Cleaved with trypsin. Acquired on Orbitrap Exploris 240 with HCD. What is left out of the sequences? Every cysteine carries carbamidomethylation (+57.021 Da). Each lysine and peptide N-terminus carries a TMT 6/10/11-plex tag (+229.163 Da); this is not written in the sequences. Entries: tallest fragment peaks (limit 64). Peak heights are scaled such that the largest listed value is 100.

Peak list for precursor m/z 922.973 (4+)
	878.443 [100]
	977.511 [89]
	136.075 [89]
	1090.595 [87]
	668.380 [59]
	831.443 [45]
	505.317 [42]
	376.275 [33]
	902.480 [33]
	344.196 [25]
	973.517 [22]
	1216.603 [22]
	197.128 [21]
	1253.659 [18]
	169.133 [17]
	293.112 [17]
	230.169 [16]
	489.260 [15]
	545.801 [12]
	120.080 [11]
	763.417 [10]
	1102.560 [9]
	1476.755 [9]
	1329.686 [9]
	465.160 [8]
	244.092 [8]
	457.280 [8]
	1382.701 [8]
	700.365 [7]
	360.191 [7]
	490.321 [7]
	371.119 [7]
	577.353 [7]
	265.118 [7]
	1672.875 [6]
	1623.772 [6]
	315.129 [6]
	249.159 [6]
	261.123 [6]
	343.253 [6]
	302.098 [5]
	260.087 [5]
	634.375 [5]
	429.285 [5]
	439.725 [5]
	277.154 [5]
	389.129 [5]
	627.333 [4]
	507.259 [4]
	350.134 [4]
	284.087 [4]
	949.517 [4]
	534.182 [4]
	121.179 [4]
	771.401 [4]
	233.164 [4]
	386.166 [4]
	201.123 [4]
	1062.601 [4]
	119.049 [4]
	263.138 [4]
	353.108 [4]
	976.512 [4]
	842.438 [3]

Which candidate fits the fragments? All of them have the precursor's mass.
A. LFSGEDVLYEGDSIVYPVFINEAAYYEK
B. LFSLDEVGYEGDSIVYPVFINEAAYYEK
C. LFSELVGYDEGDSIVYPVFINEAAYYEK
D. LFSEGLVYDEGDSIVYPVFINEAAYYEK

Option A: LFSGEDVLYEGDSIVYPVFINEAAYYEK. In terms of matched b and y ions, the counts are 21 for A, 17 for B, 16 for C and 17 for D.

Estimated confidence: confident
Fragment ions: 376.28 y1, 505.32 y2, 668.38 y3, 831.44 y4, 902.48 y5, 973.52 y6, 1102.56 y7, 1216.60 y8, 1329.69 y9, 1476.76 y10, 1672.88 y12, 343.25 b1, 490.32 b2, 577.35 b3, 634.38 b4, 763.42 b5, 878.44 b6, 977.51 b7, 1090.60 b8, 1253.66 b9, 1382.70 b10, 1623.77 b13-H2O, 949.52 a7, 1062.60 a8, 169.13 internal PV-CO, 197.13 internal PV, 201.12 internal SI, 244.09 internal NE, 249.16 internal LY-CO, 260.09 internal GDS, 261.12 internal YP, 263.14 internal VY, 265.12 internal YE-CO, 277.15 internal LY, 284.09 internal GED-H2O, 293.11 internal YE, 302.10 internal GED, 315.13 internal NEA, 344.20 internal PVF, 350.13 internal YEG, 360.19 internal VYP, 386.17 internal NEAA, 389.13 internal SGED, 457.28 internal PVFI, 465.16 internal YEGD, 507.26 internal YPVF, 700.37 internal PVFINE, 120.08 immonium F, 136.08 immonium Y, 230.17 whole tag